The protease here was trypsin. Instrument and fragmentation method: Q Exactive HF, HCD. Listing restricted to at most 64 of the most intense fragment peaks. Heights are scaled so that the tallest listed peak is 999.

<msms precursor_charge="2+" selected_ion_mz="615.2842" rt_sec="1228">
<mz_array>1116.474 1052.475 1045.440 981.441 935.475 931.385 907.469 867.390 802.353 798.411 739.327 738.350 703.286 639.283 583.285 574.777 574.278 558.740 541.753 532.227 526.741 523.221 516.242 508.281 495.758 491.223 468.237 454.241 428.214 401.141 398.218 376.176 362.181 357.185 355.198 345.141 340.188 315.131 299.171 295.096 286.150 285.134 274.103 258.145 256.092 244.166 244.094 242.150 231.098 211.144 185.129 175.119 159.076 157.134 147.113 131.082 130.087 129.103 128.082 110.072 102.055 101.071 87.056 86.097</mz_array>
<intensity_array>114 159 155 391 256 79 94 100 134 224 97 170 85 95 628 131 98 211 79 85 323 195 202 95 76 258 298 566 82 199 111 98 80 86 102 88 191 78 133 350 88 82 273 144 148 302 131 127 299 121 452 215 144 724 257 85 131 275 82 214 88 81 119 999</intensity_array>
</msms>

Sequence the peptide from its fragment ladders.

The precursor's neutral mass is 1228.554 Da, given m/z 615.2842 and charge 2+.

For the y series, read from the C-terminus and start from water plus a proton (19.018):
y2 295.096: +276.078 = a gap, perhaps E + M(+15.99)
y? 703.286: +408.190 = a gap that this step does not resolve
y? 802.353: +99.067 = V
y? 931.385: +129.032 = E
y? 1045.440: +114.055 = N
y? 1116.474: +71.034 = A
Final y -> MH+: 113.09 = L/I

The b series is read from the N-terminus and starts from a proton (1.007):
b2 185.129: +184.122 = a gap, perhaps A + L/I
b3 299.171: +114.042 = N
b4 428.214: +129.043 = E
b? 798.411: +370.197 = a gap that this step does not resolve
b? 935.475: +137.064 = H
Final b -> MH+ less water: 276.08 = a gap, perhaps E + M(+15.99)

From b 798.411, y 703.286 and the neutral mass: 271.13 = a gap, perhaps D + R

Sequence with mass gaps: LANEV{271.13}H{276.078}. L is written for L/I.

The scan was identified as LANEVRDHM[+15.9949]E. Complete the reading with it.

271.13 Da is RD, whose residues add up to 271.128.
276.078 Da is M[+15.9949]E, whose residues add up to 276.078.
Calculated mass 1228.551 Da; observed 1228.554 Da.

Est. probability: 99%
Peak assignments:
- 295.096: y2
- 703.286: y5
- 802.353: y6
- 931.385: y7
- 1045.440: y8
- 523.221: y8 2+
- 1116.474: y9
- 558.740: y9 2+
- 185.129: b2
- 299.171: b3
- 428.214: b4
- 798.411: b7
- 935.475: b8
- 468.237: b8 2+
- 541.753: b9 2+
- 231.098: y2-CH4SO
- 639.283: y5-CH4SO
- 738.350: y6-CH4SO
- 867.390: y7-CH4SO
- 981.441: y8-CH4SO
- 491.223: y8-CH4SO 2+
- 1052.475: y9-CH4SO
- 526.741: y9-CH4SO 2+
- 157.134: a2
- 907.469: a8
- 583.285: p-CH4SO 2+
- 315.131: internal ANE
- 86.097: immonium L/I
- 87.056: immonium N
- 102.055: immonium E
- 110.072: immonium H